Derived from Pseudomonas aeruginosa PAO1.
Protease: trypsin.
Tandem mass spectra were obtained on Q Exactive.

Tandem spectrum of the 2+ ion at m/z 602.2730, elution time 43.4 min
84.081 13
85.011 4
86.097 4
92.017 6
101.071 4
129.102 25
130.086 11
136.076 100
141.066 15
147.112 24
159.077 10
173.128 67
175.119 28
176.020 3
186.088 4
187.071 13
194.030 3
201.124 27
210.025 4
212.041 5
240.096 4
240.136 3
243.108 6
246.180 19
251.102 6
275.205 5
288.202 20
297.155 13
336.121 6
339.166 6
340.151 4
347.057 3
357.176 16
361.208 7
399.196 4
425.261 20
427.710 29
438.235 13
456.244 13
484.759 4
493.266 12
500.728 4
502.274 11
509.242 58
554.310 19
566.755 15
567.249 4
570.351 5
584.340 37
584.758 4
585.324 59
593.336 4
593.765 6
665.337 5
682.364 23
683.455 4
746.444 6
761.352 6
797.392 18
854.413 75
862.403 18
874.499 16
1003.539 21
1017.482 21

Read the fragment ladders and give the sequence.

Precursor record: m/z 602.2730 | charge 2+ | neutral mass 1202.531 Da.

From a start of water plus a proton (19.018), the y ions read from the C-terminal end:
y1 175.119: +156.101 = R
y2 288.202: +113.083 = L/I
y3 425.261: +137.059 = H
y4 554.310: +129.049 = E
y5 682.364: +128.054 = Q
y6 797.392: +115.028 = D
y7 854.413: +57.021 = G
y8 1017.482: +163.069 = Y
Remainder from the last y ion to MH+: 186.06 = a gap that may be A + D, or E + G (this step gives no order)

What the steps support is <186.06>YGDQEHLR; they leave the rest open. L is written for L/I.

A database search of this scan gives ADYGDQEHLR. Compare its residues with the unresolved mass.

- AD: calculated 186.064, observed 186.06
Calculated mass 1202.532 Da; observed 1202.531 Da.

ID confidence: near certain
Labelled peaks: 86.097: imm L/I | 101.071: imm Q | 136.076: imm Y | 159.077: a2 | 175.119: y1 | 187.071: b2 | 288.202: y2 | 336.121: int DYG | 399.196: y6^2 | 425.261: y3 | 427.710: y7^2 | 500.728: y8-NH3^2 | 509.242: y8^2 | 554.310: y4 | 566.755: y9^2 | 593.765: p-NH3^2 | 665.337: y5-NH3 | 682.364: y5 | 797.392: y6 | 854.413: y7 | 1017.482: y8